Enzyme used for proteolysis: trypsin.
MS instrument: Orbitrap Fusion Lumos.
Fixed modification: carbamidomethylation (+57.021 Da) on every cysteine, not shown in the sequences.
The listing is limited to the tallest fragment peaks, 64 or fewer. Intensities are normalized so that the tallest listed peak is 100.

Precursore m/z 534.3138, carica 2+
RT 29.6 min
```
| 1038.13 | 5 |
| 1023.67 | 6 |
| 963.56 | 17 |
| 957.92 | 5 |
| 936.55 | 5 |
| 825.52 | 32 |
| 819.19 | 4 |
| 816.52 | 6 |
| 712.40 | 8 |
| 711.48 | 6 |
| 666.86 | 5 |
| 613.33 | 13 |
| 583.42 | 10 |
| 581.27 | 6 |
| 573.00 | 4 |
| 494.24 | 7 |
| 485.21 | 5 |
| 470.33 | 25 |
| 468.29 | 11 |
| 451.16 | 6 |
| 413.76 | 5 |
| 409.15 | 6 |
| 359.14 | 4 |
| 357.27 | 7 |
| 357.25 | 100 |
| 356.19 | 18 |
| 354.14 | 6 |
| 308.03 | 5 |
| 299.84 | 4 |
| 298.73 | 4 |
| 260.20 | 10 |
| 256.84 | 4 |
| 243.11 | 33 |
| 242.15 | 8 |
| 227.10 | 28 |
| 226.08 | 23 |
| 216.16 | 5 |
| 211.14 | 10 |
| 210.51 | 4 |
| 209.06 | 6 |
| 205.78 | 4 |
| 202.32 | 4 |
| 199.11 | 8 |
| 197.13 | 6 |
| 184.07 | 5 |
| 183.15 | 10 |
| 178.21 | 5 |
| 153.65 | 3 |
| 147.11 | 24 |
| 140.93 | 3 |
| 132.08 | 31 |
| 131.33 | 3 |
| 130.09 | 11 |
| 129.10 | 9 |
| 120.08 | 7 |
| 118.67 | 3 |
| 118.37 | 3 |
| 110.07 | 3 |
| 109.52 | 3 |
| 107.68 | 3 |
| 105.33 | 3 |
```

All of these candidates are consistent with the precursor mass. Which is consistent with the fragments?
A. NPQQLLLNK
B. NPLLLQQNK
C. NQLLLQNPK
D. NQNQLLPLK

Candidate D: NQNQLLPLK. Matching the b and y ions to the spectrum gives 1 for A, 1 for B, 4 for C and 9 for D.

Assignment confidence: 99%
Matched peaks:
147.11	y1
260.20	y2
357.25	y3
470.33	y4
583.42	y5
711.48	y6
825.52	y7
243.11	b2
485.21	b4
129.10	y1-H2O
130.09	y1-NH3
936.55	y8-NH3
226.08	b2-NH3
581.27	b5-NH3
183.15	internal-LP-CO
211.14	internal-LP
242.15	internal-QL
356.19	internal-NQL